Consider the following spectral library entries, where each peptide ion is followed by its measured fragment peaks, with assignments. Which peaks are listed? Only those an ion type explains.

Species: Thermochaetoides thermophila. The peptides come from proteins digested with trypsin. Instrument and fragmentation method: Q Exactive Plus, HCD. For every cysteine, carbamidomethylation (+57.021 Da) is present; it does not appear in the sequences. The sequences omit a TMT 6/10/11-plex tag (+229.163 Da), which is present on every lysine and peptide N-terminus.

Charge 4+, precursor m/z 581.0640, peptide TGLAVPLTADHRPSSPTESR
110.071|3 imm H;
175.118|5 y1;
183.149|13 PL-CO internal;
211.144|7 PL internal;
230.170|6 tag ion;
262.150|11 y2;
312.191|3 PLT internal;
331.217|2 b1;
388.238|3 b2;
473.326|5 a3;
480.897|2 y13 3+;
481.233|2 y13 3+ isotope;
498.255|3 PLTAD internal;
501.322|27 b3;
508.757|2 y9 2+;
544.363|7 a4;
550.943|12 y15 3+;
572.359|100 b4;
577.287|71 y10 2+;
589.295|2 y5;
634.802|5 y11 2+;
643.434|7 a5;
670.320|11 y12 2+;
671.427|48 b5;
711.836|3 y13-H2O 2+;
712.334|4 y13-NH3 2+;
720.843|49 y13 2+;
768.379|3 y14-H2O 2+;
768.879|4 y14-NH3 2+;
777.385|25 y14 2+;
816.907|9 y15-H2O 2+;
817.404|11 y15-NH3 2+;
825.912|72 y15 2+;
860.409|12 y8
Chance of being right: 99%

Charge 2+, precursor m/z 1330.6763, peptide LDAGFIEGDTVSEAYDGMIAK
230.169|75 tag ion;
288.118|4 SEA internal;
315.258|14 a1;
343.252|19 b1;
376.274|54 y1;
391.160|4 DAGF internal;
447.311|55 y2;
458.280|87 b2;
501.321|6 a3;
529.316|22 b3;
560.395|29 y3;
586.338|35 b4;
691.433|7 y4;
705.412|33 a5;
733.406|70 b5;
748.457|100 y5;
818.493|11 a6;
846.491|48 b6;
863.484|23 y6;
947.538|5 a7;
975.532|41 b7;
1026.545|17 y7;
1032.553|9 b8;
1097.582|25 y8;
1129.574|3 b9-H2O;
1147.581|45 b9;
1226.630|8 y9;
1230.622|5 b10-H2O;
1248.635|17 b10;
1295.650|3 y10-H2O;
1313.658|24 y10;
1321.669|15 prec-H2O 2+;
1347.697|15 b11;
1412.721|6 y11;
1434.729|5 b12;
1513.780|10 y12;
1514.780|10 y12 isotope;
1545.769|3 b13-H2O;
1563.782|9 b13;
1634.804|5 b14;
1685.818|7 y14;
1814.860|4 y15
Chance of being right: 99%

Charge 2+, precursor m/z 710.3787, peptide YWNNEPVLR
158.092|12 y1-NH3;
159.091|17 imm W;
169.133|7 PV-CO internal;
175.119|77 y1;
197.128|10 PV internal;
230.170|100 tag ion;
271.175|18 y2-NH3;
288.202|6 y2;
365.237|22 a1;
393.233|45 b1;
467.297|18 y4-NH3;
484.323|81 y4;
551.318|7 a2;
579.313|15 b2;
613.368|6 y5;
693.355|24 b3;
701.867|39 prec-NH3 2+;
727.410|8 y6;
779.406|6 a4;
807.397|33 b4;
824.420|6 y7-NH3;
841.451|24 y7;
908.445|28 a5;
919.415|8 b5-NH3;
936.440|89 b5;
1027.531|53 y8;
1033.492|10 b6;
1104.569|11 a7;
1132.562|26 b7
Chance of being right: 99%

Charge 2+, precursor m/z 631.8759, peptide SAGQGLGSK
230.169|100 tag ion;
289.207|8 a1;
317.201|40 b1;
360.242|13 a2;
376.275|31 y1;
388.238|28 b2;
445.260|17 b3;
463.306|16 y2;
520.328|47 y3;
545.323|17 a4;
573.319|34 b4;
622.871|42 prec-H2O 2+;
623.369|49 prec-H2O 2+ isotope;
690.433|53 y5;
715.430|16 a6;
743.424|36 b6;
800.444|15 b7;
801.460|7 y6-NH3;
818.495|8 y6;
869.473|4 b8-H2O;
875.513|49 y7;
887.474|17 b8;
946.551|38 y8
Chance of being right: 99%